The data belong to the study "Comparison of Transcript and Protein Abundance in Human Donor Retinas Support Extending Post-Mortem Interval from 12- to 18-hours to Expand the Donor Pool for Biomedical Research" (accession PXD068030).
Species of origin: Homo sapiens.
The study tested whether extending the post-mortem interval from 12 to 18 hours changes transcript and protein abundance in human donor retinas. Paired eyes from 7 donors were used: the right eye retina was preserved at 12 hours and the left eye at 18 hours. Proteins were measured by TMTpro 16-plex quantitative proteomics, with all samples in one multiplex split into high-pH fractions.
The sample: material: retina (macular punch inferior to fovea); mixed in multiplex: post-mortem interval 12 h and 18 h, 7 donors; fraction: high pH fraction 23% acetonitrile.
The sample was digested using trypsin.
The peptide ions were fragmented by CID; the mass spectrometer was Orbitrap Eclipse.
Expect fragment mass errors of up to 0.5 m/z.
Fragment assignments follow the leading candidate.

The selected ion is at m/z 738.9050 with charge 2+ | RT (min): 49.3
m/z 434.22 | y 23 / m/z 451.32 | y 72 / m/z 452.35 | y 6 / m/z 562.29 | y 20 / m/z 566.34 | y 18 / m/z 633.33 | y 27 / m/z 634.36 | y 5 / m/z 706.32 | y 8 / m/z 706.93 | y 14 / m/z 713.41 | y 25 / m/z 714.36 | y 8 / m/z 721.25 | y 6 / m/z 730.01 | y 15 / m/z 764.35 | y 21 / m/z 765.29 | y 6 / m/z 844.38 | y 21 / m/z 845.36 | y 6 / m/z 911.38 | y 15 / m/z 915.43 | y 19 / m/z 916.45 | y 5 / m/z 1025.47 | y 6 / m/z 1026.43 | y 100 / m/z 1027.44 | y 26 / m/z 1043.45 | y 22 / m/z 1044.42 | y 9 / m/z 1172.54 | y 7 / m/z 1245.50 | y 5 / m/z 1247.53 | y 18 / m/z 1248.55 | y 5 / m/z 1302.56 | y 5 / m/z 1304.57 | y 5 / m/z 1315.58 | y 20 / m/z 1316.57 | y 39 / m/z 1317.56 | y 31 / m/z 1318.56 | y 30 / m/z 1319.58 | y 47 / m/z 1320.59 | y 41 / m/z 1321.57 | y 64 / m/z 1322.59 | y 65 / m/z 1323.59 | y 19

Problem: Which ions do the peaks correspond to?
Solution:
451.32	y1
566.34	y2
713.41	y3
844.38	y4
915.43	y5
1043.45	y6
434.22	b1
562.29	b2
633.33	b3
764.35	b4
911.38	b5
1026.43	b6
1025.47	y6-H2O
730.01	parent-H2O^2
452.35	y1 isotope
634.36	b3 isotope
714.36	y3 isotope
765.29	b4 isotope
845.36	y4 isotope
916.45	y5 isotope
1027.44	b6 isotope
1044.42	y6 isotope

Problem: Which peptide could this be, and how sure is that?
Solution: [TMTpro]-EQAMFDK[TMTpro], probability 99%

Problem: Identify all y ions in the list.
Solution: y1, y2, y3, y4, y5 and y6.